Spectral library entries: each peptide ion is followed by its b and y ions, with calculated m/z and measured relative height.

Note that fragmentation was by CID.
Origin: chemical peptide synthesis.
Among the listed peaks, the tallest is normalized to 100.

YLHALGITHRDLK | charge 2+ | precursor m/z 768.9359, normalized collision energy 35
695.883 ; intensité 100 "b12^2"
630.862 ; intensité 67 "y11^2"
639.341 ; intensité 57 "b11^2"
939.537 ; intensité 57 "y8"
485.251 ; intensité 48 "b4"
598.335 ; intensité 46 "b5"
1052.621 ; intensité 38 "y9"
1277.675 ; intensité 28 "b11"
1123.658 ; intensité 27 "y10"
655.356 ; intensité 27 "b6"
687.404 ; intensité 18 "y12^2"
869.488 ; intensité 16 "b8"
414.214 ; intensité 16 "b3"
531.325 ; intensité 16 "y4"
260.197 ; intensité 15 "y2"
581.828 ; intensité 15 "b10^2"
668.384 ; intensité 13 "y5"
562.333 ; intensité 12 "y10^2"
882.516 ; intensité 12 "y7"
1006.547 ; intensité 11 "b9"
277.155 ; intensité 11 "b2"
470.272 ; intensité 8 "y8^2"
1260.717 ; intensité 6 "y11"
435.248 ; intensité 6 "b8^2"
1162.648 ; intensité 5 "b10"
328.182 ; intensité 4 "b6^2"
1390.759 ; intensité 4 "b12"
385.219 ; intensité 3 "y6^2"
375.224 ; intensité 3 "y3"
1373.801 ; intensité 2 "y12"
441.761 ; intensité 2 "y7^2"

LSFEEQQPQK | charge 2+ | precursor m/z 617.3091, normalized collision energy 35
517.251 ; intensité 100 "y8^2"
372.224 ; intensité 74 "y3"
862.394 ; intensité 56 "b7"
757.384 ; intensité 44 "y6"
886.427 ; intensité 33 "y7"
500.283 ; intensité 24 "y4"
1033.495 ; intensité 24 "y8"
628.341 ; intensité 20 "y5"
734.336 ; intensité 18 "b6"
1087.505 ; intensité 18 "b9"
560.767 ; intensité 15 "y9^2"
477.234 ; intensité 11 "b4"
606.277 ; intensité 10 "b5"
1120.527 ; intensité 5 "y9"
201.123 ; intensité 3 "b2"
959.447 ; intensité 2 "b8"
275.171 ; intensité 2 "y2"
348.192 ; intensité 1 "b3"
443.717 ; intensité 1 "y7^2"
379.196 ; intensité 1 "y6^2"

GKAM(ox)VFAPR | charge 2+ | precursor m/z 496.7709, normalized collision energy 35
807.418 ; intensité 100 "y7"
490.277 ; intensité 53 "y4"
589.346 ; intensité 38 "y5"
343.209 ; intensité 37 "y3"
736.381 ; intensité 37 "y6"
186.124 ; intensité 28 "b2"
272.172 ; intensité 24 "y2"
721.370 ; intensité 17 "b7"
650.333 ; intensité 17 "b6"
404.196 ; intensité 15 "b4"
404.213 ; intensité 15 "y7^2"
468.260 ; intensité 11 "y8^2"
257.161 ; intensité 8 "b3"
503.265 ; intensité 5 "b5"
175.119 ; intensité 3 "y1"
368.694 ; intensité 3 "y6^2"
818.423 ; intensité 2 "b8"
409.715 ; intensité 1 "b8^2"
361.189 ; intensité 1 "b7^2"
252.136 ; intensité 1 "b5^2"
295.176 ; intensité 1 "y5^2"

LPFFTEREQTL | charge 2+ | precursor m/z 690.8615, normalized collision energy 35
634.320 ; intensité 100 "y10^2"
625.314 ; intensité 92 "b10^2"
876.442 ; intensité 56 "y7"
1023.511 ; intensité 48 "y8"
574.790 ; intensité 45 "b9^2"
1170.579 ; intensité 36 "y9"
646.352 ; intensité 31 "y5"
1148.573 ; intensité 26 "b9"
775.394 ; intensité 19 "y6"
891.472 ; intensité 14 "b7"
585.793 ; intensité 12 "y9^2"
358.213 ; intensité 12 "b3"
1020.515 ; intensité 12 "b8"
505.281 ; intensité 11 "b4"
233.150 ; intensité 10 "y2"
1267.632 ; intensité 7 "y10"
735.371 ; intensité 6 "b6"
490.251 ; intensité 6 "y4"
606.329 ; intensité 6 "b5"
211.144 ; intensité 4 "b2"
446.240 ; intensité 3 "b7^2"
510.761 ; intensité 2 "b8^2"
1249.621 ; intensité 2 "b10"
361.208 ; intensité 2 "y3"
438.725 ; intensité 1 "y7^2"
388.201 ; intensité 1 "y6^2"

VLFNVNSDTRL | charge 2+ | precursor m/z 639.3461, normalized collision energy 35
705.353 ; intensité 100 "y6"
573.340 ; intensité 88 "b5"
573.799 ; intensité 88 "b10^2"
533.270 ; intensité 88 "y9^2"
1065.532 ; intensité 51 "y9"
591.310 ; intensité 44 "y5"
918.464 ; intensité 38 "y8"
389.251 ; intensité 30 "y3"
804.421 ; intensité 24 "y7"
213.160 ; intensité 15 "b2"
889.441 ; intensité 15 "b8"
474.271 ; intensité 14 "b4"
504.278 ; intensité 14 "y4"
687.382 ; intensité 11 "b6"
589.812 ; intensité 10 "y10^2"
360.228 ; intensité 8 "b3"
288.203 ; intensité 5 "y2"
459.736 ; intensité 3 "y8^2"
774.414 ; intensité 2 "b7"
990.489 ; intensité 2 "b9"
1178.616 ; intensité 1 "y10"
402.714 ; intensité 1 "y7^2"
296.158 ; intensité 1 "y5^2"
1146.590 ; intensité 1 "b10"
353.180 ; intensité 1 "y6^2"

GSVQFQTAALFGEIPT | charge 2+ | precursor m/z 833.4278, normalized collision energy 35
1449.737 ; intensité 100 "b14"
776.419 ; intensité 76 "y7"
663.335 ; intensité 49 "y6"
1150.589 ; intensité 47 "b11"
1003.521 ; intensité 32 "b10"
1019.541 ; intensité 31 "y10"
819.400 ; intensité 29 "b8"
647.315 ; intensité 28 "b6"
516.266 ; intensité 25 "y5"
890.437 ; intensité 23 "b9"
1294.668 ; intensité 16 "y12"
918.493 ; intensité 15 "y9"
1147.599 ; intensité 15 "y11"
748.362 ; intensité 14 "b7"
1336.653 ; intensité 12 "b13"
847.456 ; intensité 12 "y8"
330.202 ; intensité 10 "y3"
519.256 ; intensité 6 "b5"
459.245 ; intensité 5 "y4"
1207.611 ; intensité 5 "b12"
372.188 ; intensité 4 "b4"
1422.726 ; intensité 3 "y13"
244.129 ; intensité 1 "b3"